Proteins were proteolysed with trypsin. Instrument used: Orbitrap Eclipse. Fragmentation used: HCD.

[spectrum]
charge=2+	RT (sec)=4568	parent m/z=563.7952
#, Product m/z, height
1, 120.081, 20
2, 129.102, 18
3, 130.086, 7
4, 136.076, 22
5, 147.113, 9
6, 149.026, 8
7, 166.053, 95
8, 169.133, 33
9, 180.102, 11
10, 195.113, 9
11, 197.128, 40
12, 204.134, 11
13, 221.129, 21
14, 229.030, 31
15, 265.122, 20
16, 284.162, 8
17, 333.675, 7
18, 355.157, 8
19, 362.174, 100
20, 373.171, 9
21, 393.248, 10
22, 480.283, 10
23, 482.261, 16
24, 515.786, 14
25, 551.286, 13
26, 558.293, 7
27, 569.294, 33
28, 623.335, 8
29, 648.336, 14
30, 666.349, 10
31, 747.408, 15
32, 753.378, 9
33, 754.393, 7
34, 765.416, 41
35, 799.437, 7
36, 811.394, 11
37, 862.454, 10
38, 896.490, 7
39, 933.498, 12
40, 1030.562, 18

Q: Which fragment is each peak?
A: [(166.05, "y1"), (265.12, "y2"), (362.17, "y3"), (558.29, "y5"), (373.17, "b4"), (569.29, "b6"), (666.35, "b7"), (765.42, "b8"), (862.45, "b9"), (355.16, "b4-18"), (551.29, "b6-18"), (648.34, "b7-18"), (747.41, "b8-18"), (169.13, "PV-28 internal"), (197.13, "PV internal"), (284.16, "SPV internal"), (393.25, "PVPV internal"), (482.26, "PTSPV internal")]

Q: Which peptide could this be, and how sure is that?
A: SPTSPVPVPVM(ox)
Confidence: very strong

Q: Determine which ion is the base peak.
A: m/z: 362.174 | Ion: y3 | Description: the last 3 residues (PVM), charge 1+